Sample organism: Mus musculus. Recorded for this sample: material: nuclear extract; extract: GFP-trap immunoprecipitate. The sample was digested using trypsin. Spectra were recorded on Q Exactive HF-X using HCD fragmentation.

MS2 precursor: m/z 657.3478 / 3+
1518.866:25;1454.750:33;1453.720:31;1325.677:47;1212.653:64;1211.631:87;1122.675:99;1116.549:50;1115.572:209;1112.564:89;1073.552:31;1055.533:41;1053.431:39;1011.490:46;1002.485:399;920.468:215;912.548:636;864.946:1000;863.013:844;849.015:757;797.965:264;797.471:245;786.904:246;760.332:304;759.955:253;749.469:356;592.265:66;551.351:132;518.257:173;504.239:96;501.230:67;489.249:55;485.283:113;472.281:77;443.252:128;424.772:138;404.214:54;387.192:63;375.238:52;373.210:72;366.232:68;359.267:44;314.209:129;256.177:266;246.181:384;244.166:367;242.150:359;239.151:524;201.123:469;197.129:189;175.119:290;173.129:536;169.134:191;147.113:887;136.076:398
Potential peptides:
#1 LQGVDLDRTVQQVNQEK 0.90
Modifications: none | Calculated monoisotopic mass: 1969.0229 Da | Source protein: DNA repair protein RAD50 (Rad50, P70388) | Protein positions: 816-832 | Observed mass: 1969.022 Da | Stretches of unproven order: L1-Q2, G3-V4, D5-R8, T9-V13, Q15-E16
Annotation: y1 (147.113), y3 (404.214), y4 (518.257), y9 (1073.552), y13++ (786.904), y15++ (864.946), b2 (242.150), y3-NH3 (387.192), y4-NH3 (501.230), y16-NH3++ (920.468), int(RTVQ) (485.283)